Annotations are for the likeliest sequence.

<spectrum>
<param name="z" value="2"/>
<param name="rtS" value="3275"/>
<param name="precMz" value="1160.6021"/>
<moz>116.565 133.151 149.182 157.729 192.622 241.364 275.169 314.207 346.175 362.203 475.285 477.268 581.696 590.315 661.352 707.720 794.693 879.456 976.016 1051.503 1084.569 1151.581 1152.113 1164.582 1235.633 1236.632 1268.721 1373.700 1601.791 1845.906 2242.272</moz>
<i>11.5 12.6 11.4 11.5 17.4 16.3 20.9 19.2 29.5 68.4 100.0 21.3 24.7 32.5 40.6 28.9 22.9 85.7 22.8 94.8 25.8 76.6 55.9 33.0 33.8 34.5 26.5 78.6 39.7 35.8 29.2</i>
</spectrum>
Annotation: 275.169: y(2); 362.203: y(3); 475.285: y(4); 590.315: y(5); 661.352: y(6); 879.456: y(8); 1051.503: y(10); 1164.582: y(11); 1235.633: y(12); 1601.791: y(15); 477.268: b(4); 1084.569: b(9); 1268.721: b(11); 346.175: b(3)-H2O; 1151.581: precursor-NH3^2; 314.207: int SLL; 1236.632: y(12) iso1
Likeliest peptide: LYSLLQTQHALGDAFADLSQK picked at isotope +1
How sure: very likely
Chemical formula: C104H163N27O33
Calculated monoisotopic mass: 2318.1907 Da
From protein: Arfaptin-2 (ARFIP2, P53365)
Position in protein: 154-174
Neutral mass: 2319.190 Da (M+1 peak)
Order not fixed by the main ion series: L1-L4, L5-Q6, T7-H9, G12-D13, A14-F15, Q20-K21

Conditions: Sample: Homo sapiens. Fragmented using HCD.